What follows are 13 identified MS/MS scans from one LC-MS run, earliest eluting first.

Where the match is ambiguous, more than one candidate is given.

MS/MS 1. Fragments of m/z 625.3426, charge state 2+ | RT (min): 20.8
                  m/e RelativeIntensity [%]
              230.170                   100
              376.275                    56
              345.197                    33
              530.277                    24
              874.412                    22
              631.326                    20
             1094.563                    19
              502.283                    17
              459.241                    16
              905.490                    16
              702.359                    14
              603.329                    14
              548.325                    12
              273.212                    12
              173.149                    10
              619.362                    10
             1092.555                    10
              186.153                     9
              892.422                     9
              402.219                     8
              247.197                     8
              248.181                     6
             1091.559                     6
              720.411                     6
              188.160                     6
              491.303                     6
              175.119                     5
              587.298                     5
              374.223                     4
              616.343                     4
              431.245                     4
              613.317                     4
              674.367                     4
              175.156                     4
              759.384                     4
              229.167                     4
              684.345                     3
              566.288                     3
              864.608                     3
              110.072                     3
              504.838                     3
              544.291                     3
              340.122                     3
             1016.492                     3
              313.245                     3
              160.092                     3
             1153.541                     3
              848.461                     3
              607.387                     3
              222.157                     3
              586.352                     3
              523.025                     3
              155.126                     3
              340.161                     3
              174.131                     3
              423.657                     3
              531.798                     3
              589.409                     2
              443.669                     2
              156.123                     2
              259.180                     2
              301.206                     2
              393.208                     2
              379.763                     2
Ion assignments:
376.275 y1+ +K[TMT6plex]
491.303 y2+ +D
548.325 y3+ +G
619.362 y4+ +A
720.411 y5+ +T
848.461 y7+ +GA
905.490 y8+ +G
345.197 b1+ +[TMT6plex]-D
402.219 b2+ +G
459.241 b3+ +G
530.277 b4+ +A
631.326 b5+ +T
702.359 b6+ +A
759.384 b7+ +G
874.412 b8+ +D
613.317 b5-H2O+
684.345 b6-H2O+
374.223 a2+
431.245 a3+
502.283 a4+
603.329 a5+
674.367 a6+
616.343 precursor-H2O++
230.170 tag ion
Candidate: [TMT6plex]-DGGATAGDK[TMT6plex]
Assignment confidence: 99%
Bond coverage: 8 of 8
Source protein: Histone H2B (KIW84_076102, A0A9D4VVF3)
Location: 81-89
Residues the ladder does not order: none

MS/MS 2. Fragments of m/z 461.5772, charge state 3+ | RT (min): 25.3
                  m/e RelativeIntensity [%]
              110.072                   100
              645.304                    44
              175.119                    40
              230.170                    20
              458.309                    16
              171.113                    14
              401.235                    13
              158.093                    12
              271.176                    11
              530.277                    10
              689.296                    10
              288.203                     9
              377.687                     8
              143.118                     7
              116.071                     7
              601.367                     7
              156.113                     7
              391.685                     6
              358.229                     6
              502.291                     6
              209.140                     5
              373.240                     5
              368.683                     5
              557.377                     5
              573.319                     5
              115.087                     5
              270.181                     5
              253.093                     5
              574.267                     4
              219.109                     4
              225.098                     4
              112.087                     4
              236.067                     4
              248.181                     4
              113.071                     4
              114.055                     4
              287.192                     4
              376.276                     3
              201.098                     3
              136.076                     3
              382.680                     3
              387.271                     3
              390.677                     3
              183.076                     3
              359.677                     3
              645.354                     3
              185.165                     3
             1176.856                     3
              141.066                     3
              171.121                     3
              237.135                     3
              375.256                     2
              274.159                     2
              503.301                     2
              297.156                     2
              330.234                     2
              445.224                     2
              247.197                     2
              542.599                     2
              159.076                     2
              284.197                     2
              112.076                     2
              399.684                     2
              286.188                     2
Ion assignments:
175.119 y1+ +R
288.203 y2+ +I
387.271 y3+ +V
601.367 y5+ +VD
287.192 b1+ +[TMT6plex]-G
401.235 b2+ +N
530.277 b3+ +E
645.304 b4+ +D
391.685 b5++ +H
158.093 y1-NH3+
271.176 y2-NH3+
382.680 b5-H2O++
373.240 a2+
209.140 int(HV-CO)
225.098 int(DH-CO)
237.135 int(HV)
253.093 int(DH)
110.072 imm(H)
112.087 imm(R-NH3)
230.170 tag ion
Candidate: [TMT6plex]-GNEDHVDVIR
Assignment confidence: 90%
Bond coverage: 8 of 9
Source protein: 14-3-3-like protein (14-3-3, Q9T0N0)
Location: 80-89
Residues the ladder does not order: V6-D7

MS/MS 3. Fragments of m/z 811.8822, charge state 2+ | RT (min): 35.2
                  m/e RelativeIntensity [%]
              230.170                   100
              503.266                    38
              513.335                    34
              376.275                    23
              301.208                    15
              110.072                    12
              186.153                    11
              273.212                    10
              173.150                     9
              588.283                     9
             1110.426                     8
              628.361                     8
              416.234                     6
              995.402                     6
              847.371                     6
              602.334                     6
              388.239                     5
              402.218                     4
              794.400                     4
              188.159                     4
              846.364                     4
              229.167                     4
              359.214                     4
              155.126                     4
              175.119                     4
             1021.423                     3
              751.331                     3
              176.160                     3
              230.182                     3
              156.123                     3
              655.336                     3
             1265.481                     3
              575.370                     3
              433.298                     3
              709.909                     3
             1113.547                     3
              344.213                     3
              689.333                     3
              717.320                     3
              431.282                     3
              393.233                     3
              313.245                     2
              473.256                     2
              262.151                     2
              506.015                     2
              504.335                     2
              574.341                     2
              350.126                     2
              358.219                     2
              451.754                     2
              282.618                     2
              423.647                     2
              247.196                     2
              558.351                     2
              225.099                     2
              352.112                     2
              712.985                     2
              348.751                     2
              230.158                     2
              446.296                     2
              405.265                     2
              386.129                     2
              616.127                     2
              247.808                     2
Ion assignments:
376.275 y1+ +K[+229.1629]
513.335 y2+ +H
628.361 y3+ +D
1021.423 y6+ +C[+45.9877]ED
301.208 b1+ +[+229.1629]-A
388.239 b2+ +S
503.266 b3+ +D
602.334 b4+ +V
751.331 b5+ +C[+45.9877]
995.402 b7+ +ED
1110.426 b8+ +D
273.212 a1+
574.341 a4+
110.072 imm(H)
230.170 tag ion
Candidate: [+229.1629]-ASDVC[+45.9877]EDDHK[+229.1629]
Assignment confidence: 90%
Source protein: CBS domain-containing protein (KIW84_058323, A0A9D4X4N2)
Location: 258-267

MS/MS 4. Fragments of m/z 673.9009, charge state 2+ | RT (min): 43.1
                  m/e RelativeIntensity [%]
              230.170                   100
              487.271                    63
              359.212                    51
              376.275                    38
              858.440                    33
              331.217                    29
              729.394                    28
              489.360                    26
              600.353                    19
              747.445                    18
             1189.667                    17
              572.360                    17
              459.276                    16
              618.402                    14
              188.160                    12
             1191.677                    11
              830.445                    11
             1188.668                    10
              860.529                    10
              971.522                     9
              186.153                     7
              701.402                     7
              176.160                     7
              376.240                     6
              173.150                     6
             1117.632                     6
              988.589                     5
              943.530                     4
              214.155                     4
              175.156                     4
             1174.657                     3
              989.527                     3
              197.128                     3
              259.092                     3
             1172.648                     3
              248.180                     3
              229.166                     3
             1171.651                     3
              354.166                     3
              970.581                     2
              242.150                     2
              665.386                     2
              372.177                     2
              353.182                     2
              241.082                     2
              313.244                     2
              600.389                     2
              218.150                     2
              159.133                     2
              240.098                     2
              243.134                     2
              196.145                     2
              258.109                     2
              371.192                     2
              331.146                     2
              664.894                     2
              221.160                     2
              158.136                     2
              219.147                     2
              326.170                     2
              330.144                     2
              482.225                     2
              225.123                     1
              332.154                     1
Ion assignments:
376.275 y1+ +K[TMT6plex]
489.360 y2+ +L
618.402 y3+ +E
747.445 y4+ +E
860.529 y5+ +I
988.589 y6+ +Q
359.212 b1+ +[TMT6plex]-E
487.271 b2+ +Q
600.353 b3+ +I
729.394 b4+ +E
858.440 b5+ +E
971.522 b6+ +L
600.389 y3-H2O+
970.581 y6-H2O+
331.217 a1+
459.276 a2+
572.360 a3+
701.402 a4+
830.445 a5+
943.530 a6+
664.894 precursor-H2O++
665.386 precursor-NH3++
214.155 int(QI-CO)
225.123 int(IE-H2O)
241.082 int(EE-H2O)
242.150 int(QI)
243.134 int(IE)
259.092 int(EE)
353.182 int(QIE-H2O)
354.166 int(IEE-H2O)
371.192 int(QIE)
372.177 int(IEE)
230.170 tag ion
Candidate: [TMT6plex]-EQIEELK[TMT6plex]
Assignment confidence: 99%
Bond coverage: 6 of 6
Residues the ladder does not order: none

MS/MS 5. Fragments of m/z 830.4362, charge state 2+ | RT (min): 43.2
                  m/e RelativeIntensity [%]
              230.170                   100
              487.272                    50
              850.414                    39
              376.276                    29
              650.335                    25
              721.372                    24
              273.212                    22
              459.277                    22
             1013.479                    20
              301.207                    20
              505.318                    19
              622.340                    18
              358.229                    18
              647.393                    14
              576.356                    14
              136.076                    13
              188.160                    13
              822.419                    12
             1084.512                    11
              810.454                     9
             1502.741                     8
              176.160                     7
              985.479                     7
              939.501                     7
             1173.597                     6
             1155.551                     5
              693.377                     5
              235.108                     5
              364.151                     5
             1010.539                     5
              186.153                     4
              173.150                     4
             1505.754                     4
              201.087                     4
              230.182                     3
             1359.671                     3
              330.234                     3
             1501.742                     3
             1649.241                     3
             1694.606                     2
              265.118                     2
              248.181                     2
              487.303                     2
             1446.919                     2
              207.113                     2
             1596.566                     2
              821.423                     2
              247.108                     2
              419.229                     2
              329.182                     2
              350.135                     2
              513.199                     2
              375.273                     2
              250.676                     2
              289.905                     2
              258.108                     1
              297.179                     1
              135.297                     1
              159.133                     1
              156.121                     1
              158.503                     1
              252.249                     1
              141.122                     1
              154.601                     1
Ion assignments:
376.276 y1+ +K[TMT6plex]
505.318 y2+ +E
576.356 y3+ +A
647.393 y4+ +A
810.454 y5+ +Y
939.501 y6+ +E
1010.539 y7+ +A
1173.597 y8+ +Y
1359.671 y10+ +GE
301.207 b1+ +[TMT6plex]-A
358.229 b2+ +G
487.272 b3+ +E
650.335 b4+ +Y
721.372 b5+ +A
850.414 b6+ +E
1013.479 b7+ +Y
1084.512 b8+ +A
1155.551 b9+ +A
487.303 y2-H2O+
273.212 a1+
330.234 a2+
459.277 a3+
622.340 a4+
693.377 a5+
822.419 a6+
985.479 a7+
821.423 precursor-H2O++
201.087 int(AE)
207.113 int(YA-CO)
235.108 int(YA)
350.135 int(GEY)
364.151 int(EYA)
136.076 imm(Y)
230.170 tag ion
Candidate: [TMT6plex]-AGEYAEYAAEK[TMT6plex]
Assignment confidence: 99%
Bond coverage: 10 of 10
Source protein: Late embryogenesis abundant protein ECP63-like domain-containing protein (KIW84_031478, A0A9D4XRX4)
Location: 230-240
Residues the ladder does not order: none

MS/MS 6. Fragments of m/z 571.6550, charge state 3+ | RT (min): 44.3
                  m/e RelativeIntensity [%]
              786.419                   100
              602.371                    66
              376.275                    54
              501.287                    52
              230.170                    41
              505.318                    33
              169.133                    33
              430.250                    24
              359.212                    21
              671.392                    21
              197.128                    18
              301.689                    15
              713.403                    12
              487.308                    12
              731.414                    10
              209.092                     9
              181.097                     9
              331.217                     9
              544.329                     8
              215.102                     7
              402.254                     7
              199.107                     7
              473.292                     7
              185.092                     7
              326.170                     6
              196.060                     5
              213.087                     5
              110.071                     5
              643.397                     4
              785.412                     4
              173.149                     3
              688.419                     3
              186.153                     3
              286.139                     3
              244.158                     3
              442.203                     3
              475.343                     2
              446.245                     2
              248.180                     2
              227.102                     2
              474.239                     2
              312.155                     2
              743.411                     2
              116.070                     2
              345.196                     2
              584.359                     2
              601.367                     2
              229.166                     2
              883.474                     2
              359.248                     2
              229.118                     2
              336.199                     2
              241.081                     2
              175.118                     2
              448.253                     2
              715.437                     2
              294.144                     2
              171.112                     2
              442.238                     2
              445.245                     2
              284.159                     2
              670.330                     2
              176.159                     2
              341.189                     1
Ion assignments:
376.275 y1+ +K[TMT6plex]
505.318 y2+ +E
602.371 y3+ +P
301.689 y3++
731.414 y4+ +E
359.212 b1+ +[TMT6plex]-E
430.250 b2+ +A
501.287 b3+ +A
671.392 b5+ +AV
786.419 b6+ +D
883.474 b7+ +P
359.248 y1-NH3+
487.308 y2-H2O+
244.158 y2-H2O++
584.359 y3-H2O+
713.403 y4-H2O+
331.217 a1+
402.254 a2+
473.292 a3+
643.397 a5+
169.133 int(PV-CO)
171.112 int(AV)
185.092 int(DP-CO)
197.128 int(PV)
199.107 int(EP-CO)
209.092 int(EP-H2O)
213.087 int(DP)
215.102 int(VD)
227.102 int(EP)
229.118 int(VE)
286.139 int(AVD)
312.155 int(VDP)
326.170 int(PVE)
230.170 tag ion
Candidate: [TMT6plex]-EAAAVDPVEPEK[TMT6plex]
Assignment confidence: 99%
Bond coverage: 10 of 11
Source protein: hydroxyacylglutathione hydrolase (KIW84_021973, A0A9D5B4P6)
Location: 24-35
Residues the ladder does not order: A4-V5

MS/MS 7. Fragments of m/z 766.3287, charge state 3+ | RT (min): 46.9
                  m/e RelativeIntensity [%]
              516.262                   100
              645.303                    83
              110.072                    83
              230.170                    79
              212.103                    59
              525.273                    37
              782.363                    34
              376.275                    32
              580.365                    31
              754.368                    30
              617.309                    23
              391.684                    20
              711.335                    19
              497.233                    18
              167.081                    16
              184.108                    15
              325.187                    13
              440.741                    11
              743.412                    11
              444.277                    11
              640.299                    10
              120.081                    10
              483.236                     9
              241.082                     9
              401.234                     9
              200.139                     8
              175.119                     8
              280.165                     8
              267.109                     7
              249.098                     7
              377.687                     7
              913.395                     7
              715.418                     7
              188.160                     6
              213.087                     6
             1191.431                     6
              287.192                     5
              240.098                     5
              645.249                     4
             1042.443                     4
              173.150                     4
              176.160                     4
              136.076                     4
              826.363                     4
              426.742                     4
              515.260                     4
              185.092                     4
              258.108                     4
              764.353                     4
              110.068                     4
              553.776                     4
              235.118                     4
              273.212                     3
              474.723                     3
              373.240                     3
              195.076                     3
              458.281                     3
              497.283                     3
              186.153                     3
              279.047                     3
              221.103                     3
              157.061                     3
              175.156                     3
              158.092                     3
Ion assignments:
376.275 y1+ +K[+229.1629]
525.273 y2+ +C[+45.9877]
640.299 y3+ +D
711.335 y4+ +A
826.363 y5+ +D
913.395 y6+ +S
1042.443 y7+ +E
1191.431 y8+ +C[+45.9877]
287.192 b1+ +[+229.1629]-G
401.234 b2+ +N
516.262 b3+ +D
645.303 b4+ +E
782.363 b5+ +H
391.684 b5++
497.233 b7++ +PN
553.776 b8++ +L
764.353 b5-H2O+
373.240 a2+
617.309 a4+
754.368 a5+
184.108 int(PN-CO)
212.103 int(PN)
235.118 int(HP)
249.098 int(EH-H2O)
267.109 int(EH)
279.047 int(C[+45.9877]E)
325.187 int(PNL)
110.072 imm(H)
230.170 tag ion
Candidate: [+229.1629]-GNDEHPNLC[+45.9877]ESDADC[+45.9877]K[+229.1629]
Assignment confidence: 90%

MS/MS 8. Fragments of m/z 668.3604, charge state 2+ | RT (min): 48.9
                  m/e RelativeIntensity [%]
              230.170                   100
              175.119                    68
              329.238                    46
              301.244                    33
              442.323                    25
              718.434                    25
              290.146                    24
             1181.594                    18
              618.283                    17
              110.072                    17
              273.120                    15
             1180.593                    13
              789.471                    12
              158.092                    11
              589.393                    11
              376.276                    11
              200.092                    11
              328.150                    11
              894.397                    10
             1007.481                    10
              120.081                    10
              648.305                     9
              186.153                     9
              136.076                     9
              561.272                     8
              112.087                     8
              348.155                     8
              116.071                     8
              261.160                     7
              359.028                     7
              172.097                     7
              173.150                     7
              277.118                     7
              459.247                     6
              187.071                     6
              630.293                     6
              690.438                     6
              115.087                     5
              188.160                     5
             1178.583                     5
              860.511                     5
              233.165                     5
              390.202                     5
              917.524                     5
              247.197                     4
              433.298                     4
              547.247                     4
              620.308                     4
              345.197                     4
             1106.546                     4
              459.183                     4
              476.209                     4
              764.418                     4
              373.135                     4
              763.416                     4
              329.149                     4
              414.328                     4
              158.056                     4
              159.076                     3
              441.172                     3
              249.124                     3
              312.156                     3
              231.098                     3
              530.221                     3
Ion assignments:
175.119 y1+ +R
290.146 y2+ +D
476.209 y4+ +GE
547.247 y5+ +A
618.283 y6+ +A
894.397 y8+ +FE
1007.481 y9+ +I
329.238 b1+ +[TMT6plex]-V
442.323 b2+ +I
589.393 b3+ +F
718.434 b4+ +E
789.471 b5+ +A
860.511 b6+ +A
917.524 b7+ +G
158.092 y1-NH3+
273.120 y2-NH3+
459.183 y4-NH3+
530.221 y5-NH3+
301.244 a1+
414.328 a2+
690.438 a4+
159.076 int(GE-CO)
187.071 int(GE)
233.165 int(IF-CO)
249.124 int(FE-CO)
261.160 int(IF)
277.118 int(FE)
329.149 int(EAAG)
348.155 int(FEA)
373.135 int(AGED)
390.202 int(IFE)
112.087 imm(R-NH3)
120.081 imm(F)
230.170 tag ion
Candidate: [TMT6plex]-VIFEAAGEDR
Assignment confidence: 99%
Bond coverage: 9 of 9
Source protein: Sucrose-phosphate synthase (KIW84_041248, A0A9D4X7K4)
Location: 803-812
Residues the ladder does not order: none

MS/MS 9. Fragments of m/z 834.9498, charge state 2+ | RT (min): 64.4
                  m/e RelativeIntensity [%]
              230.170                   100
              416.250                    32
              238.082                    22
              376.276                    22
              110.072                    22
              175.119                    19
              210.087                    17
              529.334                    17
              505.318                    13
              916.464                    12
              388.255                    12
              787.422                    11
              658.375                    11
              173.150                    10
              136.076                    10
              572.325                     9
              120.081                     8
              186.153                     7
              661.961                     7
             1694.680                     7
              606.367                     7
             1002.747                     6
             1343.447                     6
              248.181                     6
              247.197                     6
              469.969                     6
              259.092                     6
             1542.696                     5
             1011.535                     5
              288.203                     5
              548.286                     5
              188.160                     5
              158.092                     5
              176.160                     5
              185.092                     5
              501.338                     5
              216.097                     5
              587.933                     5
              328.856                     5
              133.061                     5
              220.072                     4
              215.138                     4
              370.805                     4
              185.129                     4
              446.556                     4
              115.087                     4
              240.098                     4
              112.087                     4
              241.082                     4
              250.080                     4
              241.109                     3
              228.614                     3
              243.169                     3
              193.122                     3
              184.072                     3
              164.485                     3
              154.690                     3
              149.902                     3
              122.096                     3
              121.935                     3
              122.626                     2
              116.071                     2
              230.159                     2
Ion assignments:
376.276 y1+ +K[TMT6plex]
505.318 y2+ +E
606.367 y3+ +T
416.250 b1+ +[TMT6plex]-W
529.334 b2+ +L
658.375 b3+ +E
787.422 b4+ +E
916.464 b5+ +E
388.255 a1+
501.338 a2+
120.081 imm(F)
230.170 tag ion
Candidate: [TMT6plex]-WLEEEFTEK[TMT6plex]
Assignment confidence: 99%
Bond coverage: 8 of 8
Residues the ladder does not order: none

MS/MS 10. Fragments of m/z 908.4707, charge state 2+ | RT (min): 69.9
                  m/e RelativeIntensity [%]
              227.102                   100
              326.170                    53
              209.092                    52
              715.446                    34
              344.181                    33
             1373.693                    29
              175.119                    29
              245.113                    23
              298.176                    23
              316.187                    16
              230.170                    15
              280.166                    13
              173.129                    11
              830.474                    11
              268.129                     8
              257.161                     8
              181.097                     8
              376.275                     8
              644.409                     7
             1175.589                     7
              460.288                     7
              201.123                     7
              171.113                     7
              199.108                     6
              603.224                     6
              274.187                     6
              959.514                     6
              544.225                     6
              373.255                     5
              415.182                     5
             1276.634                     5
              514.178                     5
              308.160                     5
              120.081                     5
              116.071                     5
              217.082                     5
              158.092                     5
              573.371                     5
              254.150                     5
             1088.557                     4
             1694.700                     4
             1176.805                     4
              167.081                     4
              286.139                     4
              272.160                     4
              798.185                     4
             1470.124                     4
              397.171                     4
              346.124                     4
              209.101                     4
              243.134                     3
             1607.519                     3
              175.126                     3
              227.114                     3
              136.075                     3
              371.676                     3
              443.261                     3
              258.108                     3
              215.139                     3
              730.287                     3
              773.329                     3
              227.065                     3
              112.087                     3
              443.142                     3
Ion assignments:
175.119 y1+ +R
274.187 y2+ +V
373.255 y3+ +V
460.288 y4+ +S
573.371 y5+ +L
644.409 y6+ +A
715.446 y7+ +A
830.474 y8+ +D
959.514 y9+ +E
1088.557 y10+ +E
1175.589 y11+ +S
1276.634 y12+ +T
1373.693 y13+ +P
245.113 b2+ +[Acetyl]-TT
344.181 b3+ +V
158.092 y1-NH3+
257.161 y2-NH3+
443.261 y4-NH3+
227.102 b2-H2O+
326.170 b3-H2O+
116.071 a1+
316.187 a3+
171.113 int(PT-CO)
173.129 int(TV-CO)
181.097 int(PT-H2O)
199.108 int(PT)
201.123 int(TV)
217.082 int(SE)
254.150 int(ALS-H2O)
258.108 int(DAA)
268.129 int(PTS-H2O)
272.160 int(ALS)
280.166 int(VPT-H2O)
286.139 int(PTS)
298.176 int(VPT)
346.124 int(SEE)
415.182 int(PTSE)
544.225 int(PTSEE)
112.087 imm(R-NH3)
Candidate: [Acetyl]-TTVVPTSEEDAALSVVR
Assignment confidence: 99%
Bond coverage: 15 of 16
Source protein: Eukaryotic translation initiation factor 3 subunit M (KIW84_011694, A0A9D5BFP1)
Location: 2-18
Residues the ladder does not order: T1-T2

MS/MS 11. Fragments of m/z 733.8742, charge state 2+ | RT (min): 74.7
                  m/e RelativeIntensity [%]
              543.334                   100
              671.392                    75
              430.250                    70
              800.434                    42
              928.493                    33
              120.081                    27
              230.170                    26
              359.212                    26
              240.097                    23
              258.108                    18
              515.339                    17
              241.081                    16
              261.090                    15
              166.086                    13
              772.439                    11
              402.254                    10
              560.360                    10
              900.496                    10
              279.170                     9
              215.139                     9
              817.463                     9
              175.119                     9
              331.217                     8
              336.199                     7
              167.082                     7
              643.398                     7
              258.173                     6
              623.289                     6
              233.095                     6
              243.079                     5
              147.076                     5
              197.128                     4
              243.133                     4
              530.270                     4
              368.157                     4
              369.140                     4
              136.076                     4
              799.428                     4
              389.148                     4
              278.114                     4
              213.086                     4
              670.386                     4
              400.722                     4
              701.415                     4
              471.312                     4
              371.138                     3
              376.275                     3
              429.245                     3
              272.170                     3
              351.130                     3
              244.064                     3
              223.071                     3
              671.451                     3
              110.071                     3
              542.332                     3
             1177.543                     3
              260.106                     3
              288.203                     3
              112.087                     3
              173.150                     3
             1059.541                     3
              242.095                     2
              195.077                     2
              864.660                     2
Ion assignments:
166.086 y1+ +F
279.170 y2+ +L
359.212 b1+ +[TMT6plex]-E
430.250 b2+ +A
543.334 b3+ +I
671.392 b4+ +Q
800.434 b5+ +E
928.493 b6+ +Q
1059.541 b7+ +M
331.217 a1+
402.254 a2+
515.339 a3+
643.398 a4+
772.439 a5+
900.496 a6+
215.139 int(EL-CO)
233.095 int(ME-CO)
240.097 int(QE-H2O)
243.079 int(ME-H2O)
243.133 int(EL)
258.108 int(QE)
260.106 int(QM)
261.090 int(ME)
371.138 int(EQM-H2O)
389.148 int(EQM)
120.081 imm(F)
230.170 tag ion
Candidate: [TMT6plex]-EAIQEQMELF
Assignment confidence: 99%
Bond coverage: 9 of 9
Residues the ladder does not order: none

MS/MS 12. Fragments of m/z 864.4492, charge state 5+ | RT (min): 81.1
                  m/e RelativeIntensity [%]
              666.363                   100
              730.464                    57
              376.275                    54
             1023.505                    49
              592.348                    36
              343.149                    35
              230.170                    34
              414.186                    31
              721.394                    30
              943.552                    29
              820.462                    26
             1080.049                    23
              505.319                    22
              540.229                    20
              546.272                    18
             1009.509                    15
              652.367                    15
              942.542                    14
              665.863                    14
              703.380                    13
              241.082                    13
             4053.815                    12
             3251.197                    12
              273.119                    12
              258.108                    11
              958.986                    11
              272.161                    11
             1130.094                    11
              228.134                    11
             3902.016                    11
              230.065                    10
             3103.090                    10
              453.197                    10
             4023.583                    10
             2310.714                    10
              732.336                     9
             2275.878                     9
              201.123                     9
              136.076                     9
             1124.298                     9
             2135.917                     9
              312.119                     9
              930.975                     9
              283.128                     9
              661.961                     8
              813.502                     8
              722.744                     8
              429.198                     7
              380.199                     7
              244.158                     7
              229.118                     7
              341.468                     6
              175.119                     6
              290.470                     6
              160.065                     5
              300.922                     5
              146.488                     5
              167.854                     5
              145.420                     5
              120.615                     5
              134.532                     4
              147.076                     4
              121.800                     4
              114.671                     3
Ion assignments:
376.275 y1+ +K[TMT6plex]
505.319 y2+ +E
592.348 y3+ +S
721.394 y4+ +E
820.462 y5+ +V
546.272 b3+ +[TMT6plex]-SND
732.336 b5+ +AD
666.363 b8++ +EIK[TMT6plex]
958.986 b14++
1023.505 b15++ +E
1080.049 b16++ +L
244.158 y2-H2O++
703.380 y4-H2O+
201.123 int(VE-CO)
228.134 int(VQ)
229.118 int(VE)
258.108 int(QE)
273.119 int(ASN)
429.198 int(ADEI)
230.170 tag ion
Candidate: [TMT6plex]-SNDADEIK[TMT6plex]PSNTEGELVQEASNAVVEEAIVESEK[TMT6plex]
Assignment confidence: 90%
Bond coverage: 11 of 33
Source protein: MBD domain-containing protein (KIW84_077030, A0A9D5A341)
Location: 413-446
Residues the ladder does not order: S1-D3, A4-D5, E6-K8, P9-G14, V17-I29

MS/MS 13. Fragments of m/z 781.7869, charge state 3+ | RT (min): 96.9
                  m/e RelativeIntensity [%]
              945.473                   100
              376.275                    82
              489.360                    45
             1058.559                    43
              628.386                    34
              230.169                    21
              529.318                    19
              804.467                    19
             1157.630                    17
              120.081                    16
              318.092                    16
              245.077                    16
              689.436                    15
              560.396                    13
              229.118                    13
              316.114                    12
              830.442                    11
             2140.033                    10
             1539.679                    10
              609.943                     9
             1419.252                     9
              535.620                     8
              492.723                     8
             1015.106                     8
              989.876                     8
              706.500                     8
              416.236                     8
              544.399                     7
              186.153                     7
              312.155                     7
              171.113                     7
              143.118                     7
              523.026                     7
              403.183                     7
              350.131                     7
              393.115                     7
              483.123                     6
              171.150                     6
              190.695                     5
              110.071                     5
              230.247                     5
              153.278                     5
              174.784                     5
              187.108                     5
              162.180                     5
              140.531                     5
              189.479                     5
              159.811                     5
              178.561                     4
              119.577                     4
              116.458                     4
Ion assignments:
376.275 y1+ +K[TMT6plex]
489.360 y2+ +I
560.396 y3+ +A
689.436 y4+ +E
804.467 y5+ +D
416.236 b2+ +[TMT6plex]-GE
529.318 b3+ +L
628.386 b4+ +V
830.442 b6+ +SD
945.473 b7+ +D
1058.559 b8+ +L
1157.630 b9+ +V
143.118 int(GI-CO)
171.113 int(GI)
187.108 int(VS)
229.118 int(DL)
245.077 int(DE)
316.114 int(DEA)
318.092 int(SDD)
230.169 tag ion
Candidate: [TMT6plex]-GELVSDDLVVGIIDEAIK[TMT6plex]
Assignment confidence: 99%
Bond coverage: 12 of 17
Source protein: adenylate kinase (KIW84_042018, A0A9D5AS10)
Location: 85-102
Residues the ladder does not order: G1-E2, S5-D6, V10-I13

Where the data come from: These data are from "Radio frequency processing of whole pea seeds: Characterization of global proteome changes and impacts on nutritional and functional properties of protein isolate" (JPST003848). The sample was sourced from Lathyrus oleraceus subsp. oleraceus. The sample: material: seed protein isolate. Protein digestion was performed with trypsin. Fragment spectra were generated by HCD and measured on Q Exactive.